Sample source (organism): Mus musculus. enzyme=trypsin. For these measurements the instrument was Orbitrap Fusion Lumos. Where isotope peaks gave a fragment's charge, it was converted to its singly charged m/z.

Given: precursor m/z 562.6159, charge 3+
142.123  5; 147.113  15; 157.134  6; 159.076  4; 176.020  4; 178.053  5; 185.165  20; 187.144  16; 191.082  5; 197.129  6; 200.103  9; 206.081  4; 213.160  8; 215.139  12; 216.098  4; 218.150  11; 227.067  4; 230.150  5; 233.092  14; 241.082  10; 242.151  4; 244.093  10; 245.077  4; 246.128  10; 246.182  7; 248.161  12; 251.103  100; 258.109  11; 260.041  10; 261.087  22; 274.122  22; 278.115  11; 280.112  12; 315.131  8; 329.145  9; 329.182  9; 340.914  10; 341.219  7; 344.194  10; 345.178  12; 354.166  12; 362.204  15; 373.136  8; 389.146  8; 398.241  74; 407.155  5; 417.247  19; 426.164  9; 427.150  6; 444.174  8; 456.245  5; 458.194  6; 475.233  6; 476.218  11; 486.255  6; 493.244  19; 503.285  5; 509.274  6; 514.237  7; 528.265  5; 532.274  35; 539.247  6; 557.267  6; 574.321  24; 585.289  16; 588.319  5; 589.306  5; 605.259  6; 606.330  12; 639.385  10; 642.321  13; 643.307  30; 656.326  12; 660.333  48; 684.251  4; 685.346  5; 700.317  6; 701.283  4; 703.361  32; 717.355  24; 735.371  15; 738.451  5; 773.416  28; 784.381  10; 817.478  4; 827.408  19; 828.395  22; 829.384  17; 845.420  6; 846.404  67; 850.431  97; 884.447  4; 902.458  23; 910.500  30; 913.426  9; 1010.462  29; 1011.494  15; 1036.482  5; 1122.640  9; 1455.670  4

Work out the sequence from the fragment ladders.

Precursor: m/z 562.6159; charge: 3+; neutral mass: 1684.826 Da.

The y series is read from the C-terminus and starts from water plus a proton (19.018):
y1 147.113: +128.095 = K
y2 218.150: +71.037 = A
y4 417.247: +199.097 = maybe A + Q; order not shown
y5 532.274: +115.027 = D
y6 660.333: +128.059 = Q
y7 773.416: +113.083 = L/I
y8 902.458: +129.042 = E
Step from the last y ion to MH+: 783.38 = an unresolved gap

b ions in order from the N-terminus, measured from a proton (1.007):
b2 213.160: +212.153 = maybe L/I + V; order not shown
b3 341.219: +128.059 = Q
b4 456.245: +115.026 = D
b5 585.289: +129.044 = E
b6 656.326: +71.037 = A
b7 784.381: +128.055 = Q
b8 913.426: +129.045 = E

Reading, N- to C-terminus: {212.153}QDEAQELQD{199.097}AK (unresolved stretches are given as masses). Any L could be I.

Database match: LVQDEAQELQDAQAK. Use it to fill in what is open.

LV weighs 212.152, for the gap of 212.153.
AQ weighs 199.096, for the gap of 199.097.
Its calculated mass is 1684.827 Da, and the precursor gives 1684.826.

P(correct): 99%
Peak annotations: y1 +K at 147.11, y2 +A at 218.15, y4 +AQ at 417.25, y5 +D at 532.27, y6 +Q at 660.33, y7 +L at 773.42, y8 +E at 902.46, b2 +LV at 213.16, b3 +Q at 341.22, b4 +D at 456.25, b5 +E at 585.29, b6 +A at 656.33, b7 +Q at 784.38, b8 +E at 913.43, y3-NH3 at 329.18, y6-H2O at 642.32, y6-NH3 at 643.31, y8-H2O at 884.45, y13-H2O at 1455.67, a2 at 185.17, internal QDA at 315.13, internal EAQ at 329.15, internal QDE at 373.14, internal QDEA at 444.17